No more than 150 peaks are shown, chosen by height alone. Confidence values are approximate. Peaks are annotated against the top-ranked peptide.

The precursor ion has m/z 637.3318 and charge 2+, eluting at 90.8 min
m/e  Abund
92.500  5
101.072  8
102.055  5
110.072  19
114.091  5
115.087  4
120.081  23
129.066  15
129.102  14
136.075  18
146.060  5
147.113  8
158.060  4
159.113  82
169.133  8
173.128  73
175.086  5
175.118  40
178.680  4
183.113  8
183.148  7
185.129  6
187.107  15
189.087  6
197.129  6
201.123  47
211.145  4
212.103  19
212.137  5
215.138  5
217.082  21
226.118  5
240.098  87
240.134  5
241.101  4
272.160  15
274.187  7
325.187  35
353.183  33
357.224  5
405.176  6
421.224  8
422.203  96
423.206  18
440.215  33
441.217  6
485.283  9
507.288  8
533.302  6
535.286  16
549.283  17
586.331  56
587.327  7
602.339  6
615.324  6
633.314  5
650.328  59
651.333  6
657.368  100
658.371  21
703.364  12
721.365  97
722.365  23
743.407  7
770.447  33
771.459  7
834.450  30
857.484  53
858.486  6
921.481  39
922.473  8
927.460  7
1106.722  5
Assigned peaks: 175.118 (y1 +R), 274.187 (y2 +V), 421.224 (y3 +M(ox)), 549.283 (y4 +Q), 650.328 (y5 +T), 721.365 (y6 +A), 834.450 (y7 +L), 921.481 (y8 +S), 240.098 (b2 +(pyro)-QQ), 353.183 (b3 +I), 440.215 (b4 +S), 357.224 (y3-CH4SO), 485.283 (y4-CH4SO), 586.331 (y5-CH4SO), 657.368 (y6-CH4SO), 703.364 (y6-H2O), 770.447 (y7-CH4SO), 857.484 (y8-CH4SO), 422.203 (b4-H2O), 535.286 (b5-H2O), 212.103 (a2), 325.187 (a3), 173.128 (IS-CO internal), 183.113 (IS-H2O internal), 185.129 (LA internal), 201.123 (IS internal), 272.160 (SLA internal), 101.072 (imm. Q), 241.101 (b2 isotope), 423.206 (b4-H2O isotope), 441.217 (b4 isotope), 651.333 (y5 isotope), 658.371 (y6-CH4SO isotope), 722.365 (y6 isotope), 858.486 (y8-CH4SO isotope)
Possible peptides:
1. (pyro)-QQISLATQM(ox)VR (secure, 99%)
Modified residues: cyclisation to pyroglutamate on the N-terminus and oxidation on M9
Precursor error: -0.5 ppm
Explained intensity: 75%
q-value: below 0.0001
Taxon: Homo sapiens
Observed mass: 1272.649 Da

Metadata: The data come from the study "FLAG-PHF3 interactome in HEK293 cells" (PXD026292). The sample was prepared from Homo sapiens. The study identifies PHF3 as a reader of the phosphorylated RNA polymerase II C-terminal domain and a regulator of transcription and mRNA stability. This dataset maps the PHF3 interactome: FLAG-tagged PHF3 was transiently expressed in HEK293T cells and immunoprecipitated with anti-FLAG beads, with empty-vector immunoprecipitations as controls, across several independent experiments. Recorded for this sample: strain: HEK293T; material: cells (anti-FLAG immunoprecipitate); treatment: empty vector control; time: 48 h after transfection; extract: glycine eluate, trypsin digest. Protein cleavage by trypsin. Precursors were fragmented using HCD; instrument: Q Exactive.